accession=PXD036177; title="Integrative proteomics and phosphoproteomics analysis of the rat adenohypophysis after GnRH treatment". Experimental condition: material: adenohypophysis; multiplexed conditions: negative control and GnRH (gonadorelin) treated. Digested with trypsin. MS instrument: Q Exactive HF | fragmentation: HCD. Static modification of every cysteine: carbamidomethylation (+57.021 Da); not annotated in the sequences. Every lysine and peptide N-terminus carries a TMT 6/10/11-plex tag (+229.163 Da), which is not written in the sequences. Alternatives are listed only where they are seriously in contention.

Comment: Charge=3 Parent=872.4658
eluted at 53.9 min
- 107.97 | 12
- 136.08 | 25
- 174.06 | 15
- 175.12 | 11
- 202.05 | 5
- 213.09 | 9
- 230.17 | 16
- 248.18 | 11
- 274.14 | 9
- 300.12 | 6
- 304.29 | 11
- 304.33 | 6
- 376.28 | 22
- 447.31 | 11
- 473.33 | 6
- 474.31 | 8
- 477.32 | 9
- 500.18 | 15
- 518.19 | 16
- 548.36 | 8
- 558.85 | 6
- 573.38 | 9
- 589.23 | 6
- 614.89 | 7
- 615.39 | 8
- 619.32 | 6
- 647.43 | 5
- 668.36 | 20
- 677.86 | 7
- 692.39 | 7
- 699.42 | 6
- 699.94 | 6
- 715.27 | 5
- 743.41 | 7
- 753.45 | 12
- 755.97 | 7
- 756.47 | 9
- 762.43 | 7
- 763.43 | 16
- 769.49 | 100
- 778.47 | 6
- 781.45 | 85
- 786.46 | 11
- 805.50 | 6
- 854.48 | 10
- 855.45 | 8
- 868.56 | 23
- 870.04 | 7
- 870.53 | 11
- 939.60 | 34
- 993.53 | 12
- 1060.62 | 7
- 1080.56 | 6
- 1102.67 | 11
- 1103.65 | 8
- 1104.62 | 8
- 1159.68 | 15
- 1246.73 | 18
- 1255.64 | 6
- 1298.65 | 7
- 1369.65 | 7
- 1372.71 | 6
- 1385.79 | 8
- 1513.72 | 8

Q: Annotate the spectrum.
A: {"imm Y": 136.08, "y_1": 175.12, "internal PD": 213.09, "tag ion": 230.17, "internal PDS": 300.12, "y_4": 474.31, "internal PDSW[Dioxidation]": 518.19, "y_5": 573.38, "internal PDSW[Dioxidation]A": 589.23, "b_4": 668.36, "a_5": 753.45, "b_5-H2O": 763.43, "y_7": 769.49, "b_5": 781.45, "y_8": 868.56, "y_9": 939.60, "b_7": 993.53, "b_8": 1080.56, "y_10": 1102.67, "y_11": 1159.68, "y_12": 1246.73, "b_9": 1298.65, "b_10": 1369.65, "b_12": 1513.72}

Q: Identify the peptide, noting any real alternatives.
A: FFGSLPDSW[Dioxidation]ASGYAVPVVTVVR
P(correct): 0.90

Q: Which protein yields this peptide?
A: Protein HTATIP2 (Htatip2, B0BNF8), residues 187 to 208.

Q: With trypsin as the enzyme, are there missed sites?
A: None present.

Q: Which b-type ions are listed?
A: b4, b5, b7, b8, b9, b10 and b12.